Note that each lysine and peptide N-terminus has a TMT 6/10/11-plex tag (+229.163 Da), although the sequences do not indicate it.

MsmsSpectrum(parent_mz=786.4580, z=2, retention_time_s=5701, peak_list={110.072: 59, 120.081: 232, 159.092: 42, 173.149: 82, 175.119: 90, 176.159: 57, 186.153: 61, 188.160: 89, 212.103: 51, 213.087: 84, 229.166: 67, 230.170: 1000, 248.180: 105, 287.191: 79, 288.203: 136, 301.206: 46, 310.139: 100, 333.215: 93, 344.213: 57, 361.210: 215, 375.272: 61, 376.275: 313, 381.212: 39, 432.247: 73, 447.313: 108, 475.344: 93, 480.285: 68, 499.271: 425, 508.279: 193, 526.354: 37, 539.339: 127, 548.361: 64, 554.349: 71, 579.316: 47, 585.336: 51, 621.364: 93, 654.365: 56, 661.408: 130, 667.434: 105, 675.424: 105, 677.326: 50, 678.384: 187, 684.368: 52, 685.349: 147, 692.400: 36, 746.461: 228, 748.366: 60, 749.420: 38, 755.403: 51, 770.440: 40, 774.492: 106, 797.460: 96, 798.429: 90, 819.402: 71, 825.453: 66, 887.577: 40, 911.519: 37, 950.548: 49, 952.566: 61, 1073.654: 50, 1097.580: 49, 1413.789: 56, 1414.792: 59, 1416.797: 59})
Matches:
1) GPDWILGEVK, probability 99%
Modifications: only the fixed ones
Formula: C68[13C]8H120N14[15N]2O19
Calculated mass: 1570.9125 Da
Precursor mass error: -7.0 ppm
Share of listed intensity explained: 39%
Cleavages seen: 7 of 9
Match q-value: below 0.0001
Source protein: NADH dehydrogenase [ubiquinone] flavoprotein 1, mitochondrial (NDUFV1, A0A9L0R3F8)
Protein's organism: Equus caballus
Measured neutral mass: 1570.901 Da
Annotation:
- imm W, 159.092
- whole tag, 230.170
- b1, 287.191
- y1, 376.275
- y2, 475.344
- b3, 499.271
- y4, 661.408
- b4, 685.349
- a5, 770.440
- y5, 774.492
- b5, 798.429
- y6, 887.577
- b6, 911.519
- y7, 1073.654
- b8, 1097.580

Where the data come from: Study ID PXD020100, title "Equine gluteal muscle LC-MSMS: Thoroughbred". Material from Equus caballus was analysed. The sample: strain: Thoroughbred; material: gluteus medius muscle; mixed groups: 5 RER-susceptible and 5 control horses in one TMT11 multiplex. The enzyme used for digestion was trypsin. The mass spectrometer used for acquisition was Q Exactive HF.